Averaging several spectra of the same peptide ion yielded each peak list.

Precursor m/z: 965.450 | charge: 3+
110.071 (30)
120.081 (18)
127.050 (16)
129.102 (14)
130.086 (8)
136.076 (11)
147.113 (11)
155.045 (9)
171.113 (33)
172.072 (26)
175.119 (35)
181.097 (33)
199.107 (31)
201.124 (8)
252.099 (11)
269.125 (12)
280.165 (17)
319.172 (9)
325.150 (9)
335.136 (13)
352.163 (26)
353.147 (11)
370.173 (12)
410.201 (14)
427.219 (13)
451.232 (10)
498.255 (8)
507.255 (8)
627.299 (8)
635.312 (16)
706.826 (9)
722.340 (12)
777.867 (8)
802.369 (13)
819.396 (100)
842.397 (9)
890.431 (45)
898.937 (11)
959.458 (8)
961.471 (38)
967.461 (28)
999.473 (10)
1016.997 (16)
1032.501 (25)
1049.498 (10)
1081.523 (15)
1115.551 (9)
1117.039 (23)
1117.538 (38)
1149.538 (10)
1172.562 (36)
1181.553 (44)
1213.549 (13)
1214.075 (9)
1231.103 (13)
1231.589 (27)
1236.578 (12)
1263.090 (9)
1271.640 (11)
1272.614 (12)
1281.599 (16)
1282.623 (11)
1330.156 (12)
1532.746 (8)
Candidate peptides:
#1 GNPTVEAEVHLEGGFVGM[+15.9949]AAAPSGASTGSR and a sodium ion in place of a proton (+21.982 Da), position not fixed by the fragments - 99%
Taxon: Escherichia coli
Ions assigned: immonium H = 110.071 | immonium F = 120.081 | b2-17 = 155.045 | int. PT-28 = 171.113 | b2 = 172.072 | y1 = 175.119 | int. PT-18 = 181.097 | int. PT = 199.107 | int. TV = 201.124 | b3-17 = 252.099 | b3 = 269.125 | y3 = 319.172 | b4-18 = 352.163 | b4-17 = 353.147 | b4 = 370.173 | y9^2 = 410.201 | int. PTVE = 427.219 | b5-18 = 451.232 | int. PTVEA = 498.255 | y5 = 507.255 | y7 = 635.312 | b14^2 = 706.826 | y8 = 722.340 | y9-17 = 802.369 | y9 = 819.396 | y10 = 890.431 | y11 = 961.471 | y12 = 1032.501 | y13-64 = 1115.551 | y14-64 = 1172.562 | y25-64^2 = 1181.553 | y25^2 = 1213.549 | y26-64^2 = 1231.103 | y26-64^2+i = 1231.589 | y26^2 = 1263.090 | y15-64 = 1271.640 | y18-64 = 1532.746

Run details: The sample derives from Escherichia coli. The experiment used HCD for fragmentation.